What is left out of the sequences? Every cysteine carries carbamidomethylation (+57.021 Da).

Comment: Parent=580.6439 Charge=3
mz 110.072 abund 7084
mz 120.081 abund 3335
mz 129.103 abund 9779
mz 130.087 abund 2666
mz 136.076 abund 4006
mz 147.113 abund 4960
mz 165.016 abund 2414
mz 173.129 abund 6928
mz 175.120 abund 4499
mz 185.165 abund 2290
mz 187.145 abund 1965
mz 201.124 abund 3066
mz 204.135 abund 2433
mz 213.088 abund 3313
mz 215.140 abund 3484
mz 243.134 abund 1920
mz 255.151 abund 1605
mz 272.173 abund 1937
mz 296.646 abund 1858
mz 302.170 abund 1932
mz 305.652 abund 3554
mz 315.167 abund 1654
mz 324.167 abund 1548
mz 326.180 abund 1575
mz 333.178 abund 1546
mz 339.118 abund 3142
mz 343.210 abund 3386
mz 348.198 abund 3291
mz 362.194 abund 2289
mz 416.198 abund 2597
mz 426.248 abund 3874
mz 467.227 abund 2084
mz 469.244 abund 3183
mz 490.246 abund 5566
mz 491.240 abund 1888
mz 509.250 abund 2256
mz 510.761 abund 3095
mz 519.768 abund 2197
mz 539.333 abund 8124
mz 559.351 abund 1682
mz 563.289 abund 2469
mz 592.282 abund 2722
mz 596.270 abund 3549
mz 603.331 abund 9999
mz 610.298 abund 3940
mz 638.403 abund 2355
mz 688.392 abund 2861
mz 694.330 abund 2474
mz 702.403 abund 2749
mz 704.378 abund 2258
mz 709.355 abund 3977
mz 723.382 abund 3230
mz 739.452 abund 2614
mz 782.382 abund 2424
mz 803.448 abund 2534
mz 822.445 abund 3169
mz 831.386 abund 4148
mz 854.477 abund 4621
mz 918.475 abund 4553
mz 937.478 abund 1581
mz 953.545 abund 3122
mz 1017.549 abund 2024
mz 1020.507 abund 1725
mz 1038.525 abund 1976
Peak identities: 110.072 -> imm. H, 173.129 -> int. TV-CO, 175.120 -> y1, 187.145 -> int. TI-CO, 201.124 -> int. TV, 215.140 -> int. TI, 272.173 -> y2, 296.646 -> b5-H2O²⁺, 302.170 -> y5²⁺, 305.652 -> b5²⁺, 326.180 -> y3-NH3, 343.210 -> y3, 362.194 -> b6²⁺, 426.248 -> y4-CH4SO, 467.227 -> int. DHTI, 469.244 -> b8²⁺, 490.246 -> y4, 491.240 -> b4-H2O, 509.250 -> b4, 510.761 -> b9-H2O²⁺, 519.768 -> b9²⁺, 539.333 -> y5-CH4SO, 592.282 -> b5-H2O, 603.331 -> y5, 610.298 -> b5, 638.403 -> y6-CH4SO, 702.403 -> y6, 723.382 -> b6, 739.452 -> y7-CH4SO, 803.448 -> y7, 822.445 -> b7, 854.477 -> y8-CH4SO, 918.475 -> y8, 937.478 -> b8, 953.545 -> y9-CH4SO, 1017.549 -> y9, 1020.507 -> b9-H2O, 1038.525 -> b9
Top candidate: KQDHTIVDTVLM(ox)APR (prob. 99%)
PTMs: oxidation on M12
Elemental formula: C74H126N22O24S
Error: +3.6 ppm
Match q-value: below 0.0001
Order not shown by the fragments: K1-H4

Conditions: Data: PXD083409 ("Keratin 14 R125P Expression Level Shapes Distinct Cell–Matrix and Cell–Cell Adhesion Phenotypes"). Source species: Homo sapiens. Experimental condition: material: integrin adhesion complexes from keratinocytes; time: 72 h culture; extract: DTBP-crosslinked integrin adhesion complex isolation, in-gel trypsin digestion. Digestion enzyme: trypsin. Tandem mass spectra were obtained on Q Exactive HF.